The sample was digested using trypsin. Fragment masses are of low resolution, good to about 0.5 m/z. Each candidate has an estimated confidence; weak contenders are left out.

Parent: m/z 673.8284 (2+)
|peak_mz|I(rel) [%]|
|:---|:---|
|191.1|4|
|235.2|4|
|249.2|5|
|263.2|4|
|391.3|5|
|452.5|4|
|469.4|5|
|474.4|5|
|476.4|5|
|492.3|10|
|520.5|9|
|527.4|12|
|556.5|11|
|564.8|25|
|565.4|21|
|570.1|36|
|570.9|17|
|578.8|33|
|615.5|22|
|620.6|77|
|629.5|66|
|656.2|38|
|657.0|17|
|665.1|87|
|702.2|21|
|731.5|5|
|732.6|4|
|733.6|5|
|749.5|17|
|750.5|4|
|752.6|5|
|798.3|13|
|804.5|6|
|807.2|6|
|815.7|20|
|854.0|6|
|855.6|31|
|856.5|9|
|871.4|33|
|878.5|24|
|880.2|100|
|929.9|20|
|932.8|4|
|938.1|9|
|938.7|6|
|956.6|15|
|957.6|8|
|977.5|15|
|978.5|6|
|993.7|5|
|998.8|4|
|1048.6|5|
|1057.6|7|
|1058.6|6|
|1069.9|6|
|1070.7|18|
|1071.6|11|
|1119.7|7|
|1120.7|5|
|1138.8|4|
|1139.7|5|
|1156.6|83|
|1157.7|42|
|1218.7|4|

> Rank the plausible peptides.
LYNTGGAGHWVTA (0.99)

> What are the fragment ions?
ion	m/z
y2	191.1
a2	249.2
b3	391.3
b4-18	474.4
y4	476.4
b4	492.3
b11^2	578.8
b12^2	629.5
prec-18^2	665.1
y8	798.3
y9	855.6
y9+i	856.5
b9	871.4
y10-18	938.7
y10	956.6
y10+i	957.6
b10	1057.6
y11	1070.7
y11+i	1071.6
b11-18	1138.8
b11-17	1139.7
b11	1156.6
b11+i	1157.7

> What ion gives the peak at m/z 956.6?
m/z 956.6, ion y10, the last 10 residues (TGGAGHWVTA), charge 1+.

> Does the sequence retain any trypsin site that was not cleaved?
No site was missed.